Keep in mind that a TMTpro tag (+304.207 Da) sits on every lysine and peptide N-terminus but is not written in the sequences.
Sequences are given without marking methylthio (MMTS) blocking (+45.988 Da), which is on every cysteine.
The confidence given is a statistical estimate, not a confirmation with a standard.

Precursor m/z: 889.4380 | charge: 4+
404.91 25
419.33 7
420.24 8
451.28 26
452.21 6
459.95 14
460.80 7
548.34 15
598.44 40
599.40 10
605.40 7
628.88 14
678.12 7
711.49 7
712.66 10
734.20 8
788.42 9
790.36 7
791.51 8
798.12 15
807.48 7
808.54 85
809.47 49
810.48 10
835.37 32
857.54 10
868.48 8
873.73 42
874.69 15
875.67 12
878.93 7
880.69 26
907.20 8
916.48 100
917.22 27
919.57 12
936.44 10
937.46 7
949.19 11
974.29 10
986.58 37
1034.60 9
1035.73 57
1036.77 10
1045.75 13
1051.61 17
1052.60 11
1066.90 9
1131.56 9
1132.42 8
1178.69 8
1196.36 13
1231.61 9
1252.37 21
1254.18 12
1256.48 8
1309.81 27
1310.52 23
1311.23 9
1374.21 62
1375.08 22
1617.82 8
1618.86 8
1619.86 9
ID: DSPSQHSGRPSPGCDSQTSQLDQPLFK selected as M+1
Conf.: 0.55
Not ruled out: DSPSQHSGRPSPGCDSQTSQ[+0.9840]LDQPLFK, probability 0.15; DSPSQHSGRPSPGCDSQ[+0.9840]TSQLDQPLFK, probability 0.05; anything else, probability 0.25
Marked peaks under the best match: {"b23+++": 916.48, "y4+": 808.54, "y4+ isotope": 809.47, "b22+++": 873.73, "y2+": 598.44, "b25+++": 986.58, "b21+++": 835.37, "b22++": 1309.81, "y1+": 451.28, "y4++": 404.91, "b21++": 1252.37, "y6+": 1051.61, "b13++": 798.12, "b9++": 628.88, "y26+++": 1045.75, "y5-NH3+": 919.57, "y6+ isotope": 1052.60, "y2+ isotope": 599.40, "y5+": 936.44, "y6-NH3+": 1034.60, "b19++": 1131.56, "b1+": 420.24, "y20++ or b9+": 1256.48, "y3+": 711.49, "y5+ isotope": 937.46, "y1+ isotope": 452.21}

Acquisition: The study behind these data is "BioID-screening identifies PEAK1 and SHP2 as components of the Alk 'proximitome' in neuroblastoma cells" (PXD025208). Derived from Homo sapiens. Experimental condition: strain: neuroblastoma cell line expressing inducible ALK-BirA*; material: cells; extract: streptavidin pull-down of biotinylated proteins. Proteins were cut into peptides with trypsin. For these measurements the instrument was Orbitrap Fusion Lumos and fragmentation was done by CID. Fragment tolerance: 0.5 m/z.